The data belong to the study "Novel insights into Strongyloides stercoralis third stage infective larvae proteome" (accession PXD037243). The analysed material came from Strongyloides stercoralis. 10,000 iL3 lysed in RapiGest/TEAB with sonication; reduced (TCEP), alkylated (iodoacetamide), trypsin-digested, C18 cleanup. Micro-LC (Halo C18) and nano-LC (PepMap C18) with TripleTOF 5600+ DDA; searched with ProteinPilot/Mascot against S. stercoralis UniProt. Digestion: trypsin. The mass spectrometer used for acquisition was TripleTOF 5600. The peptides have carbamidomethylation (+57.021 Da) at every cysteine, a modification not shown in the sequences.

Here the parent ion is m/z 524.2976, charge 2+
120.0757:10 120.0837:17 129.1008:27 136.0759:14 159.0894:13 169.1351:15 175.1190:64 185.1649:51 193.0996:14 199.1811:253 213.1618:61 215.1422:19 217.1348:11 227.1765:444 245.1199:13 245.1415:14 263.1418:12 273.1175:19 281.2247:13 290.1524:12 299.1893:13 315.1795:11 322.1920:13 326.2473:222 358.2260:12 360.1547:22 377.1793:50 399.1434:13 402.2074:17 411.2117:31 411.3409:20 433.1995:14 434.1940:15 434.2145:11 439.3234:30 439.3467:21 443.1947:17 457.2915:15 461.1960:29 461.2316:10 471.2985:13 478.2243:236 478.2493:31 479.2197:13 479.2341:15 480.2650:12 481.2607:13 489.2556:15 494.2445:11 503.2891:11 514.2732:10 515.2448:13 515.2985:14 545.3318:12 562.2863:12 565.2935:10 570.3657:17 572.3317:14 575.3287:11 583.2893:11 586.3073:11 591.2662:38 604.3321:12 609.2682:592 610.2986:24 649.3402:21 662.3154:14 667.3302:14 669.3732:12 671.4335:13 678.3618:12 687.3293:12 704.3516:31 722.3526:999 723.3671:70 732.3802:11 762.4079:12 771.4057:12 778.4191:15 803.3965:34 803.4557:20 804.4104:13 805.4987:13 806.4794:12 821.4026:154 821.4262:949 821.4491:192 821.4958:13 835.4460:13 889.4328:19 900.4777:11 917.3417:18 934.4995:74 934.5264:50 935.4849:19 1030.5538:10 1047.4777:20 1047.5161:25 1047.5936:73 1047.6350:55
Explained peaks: 175.12 y1, 377.18 y3, 478.22 y4, 609.27 y5, 722.35 y6, 821.43 y7, 411.21 y7^2+, 934.50 y8, 227.18 b2, 326.25 b3, 439.32 b4, 570.37 b5, 273.12 y2-17, 360.15 y3-17, 461.20 y4-17, 591.27 y5-18, 704.35 y6-18, 803.40 y7-18, 402.21 y7-18^2+, 199.18 a2, 515.30 parent-18^2+, 1047.59 parent, 185.16 int. LV-28, 213.16 int. LV
Possible identities: {"LLVLMTSDR": "99%"}
Modifications: none
Monoisotopic mass: 1046.5794 Da
Precursor mass error: +1.2 ppm
Cleavages seen: 7 of 8
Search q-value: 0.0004
Neutral mass: 1046.581 Da
Order taken from the database: S7-D8